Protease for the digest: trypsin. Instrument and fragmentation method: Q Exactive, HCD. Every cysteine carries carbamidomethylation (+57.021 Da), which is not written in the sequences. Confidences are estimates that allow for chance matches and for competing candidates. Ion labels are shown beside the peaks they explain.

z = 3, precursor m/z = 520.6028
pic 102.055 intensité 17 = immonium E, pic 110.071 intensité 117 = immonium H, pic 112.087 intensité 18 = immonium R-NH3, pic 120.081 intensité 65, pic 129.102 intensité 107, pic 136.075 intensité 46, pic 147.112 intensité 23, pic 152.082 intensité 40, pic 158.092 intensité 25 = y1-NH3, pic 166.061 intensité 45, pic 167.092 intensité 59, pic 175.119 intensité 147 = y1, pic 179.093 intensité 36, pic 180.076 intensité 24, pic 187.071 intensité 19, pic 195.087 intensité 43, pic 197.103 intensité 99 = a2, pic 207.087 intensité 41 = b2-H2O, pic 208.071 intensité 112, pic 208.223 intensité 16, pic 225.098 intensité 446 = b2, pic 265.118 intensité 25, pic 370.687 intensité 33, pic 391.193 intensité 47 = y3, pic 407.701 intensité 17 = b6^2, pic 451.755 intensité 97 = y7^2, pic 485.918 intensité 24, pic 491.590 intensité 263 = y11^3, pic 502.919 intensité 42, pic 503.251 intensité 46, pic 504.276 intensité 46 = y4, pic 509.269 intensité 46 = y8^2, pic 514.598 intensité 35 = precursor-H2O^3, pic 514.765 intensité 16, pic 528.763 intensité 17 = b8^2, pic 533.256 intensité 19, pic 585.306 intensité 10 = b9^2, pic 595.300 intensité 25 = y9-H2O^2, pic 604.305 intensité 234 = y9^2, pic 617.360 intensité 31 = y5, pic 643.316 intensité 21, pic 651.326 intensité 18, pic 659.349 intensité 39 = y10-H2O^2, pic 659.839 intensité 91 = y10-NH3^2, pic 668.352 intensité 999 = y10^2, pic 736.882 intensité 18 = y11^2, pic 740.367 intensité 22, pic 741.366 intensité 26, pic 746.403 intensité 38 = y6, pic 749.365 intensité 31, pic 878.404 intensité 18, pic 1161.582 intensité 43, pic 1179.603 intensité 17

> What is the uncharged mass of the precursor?
1558.787 Da. Working: subtract the proton mass 1.00728 from the m/z, then multiply by 3.

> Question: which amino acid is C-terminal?
R (arginine).

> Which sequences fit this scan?
SHKW(+3.99)DRELISER
Certainty: good
Runners-up: none close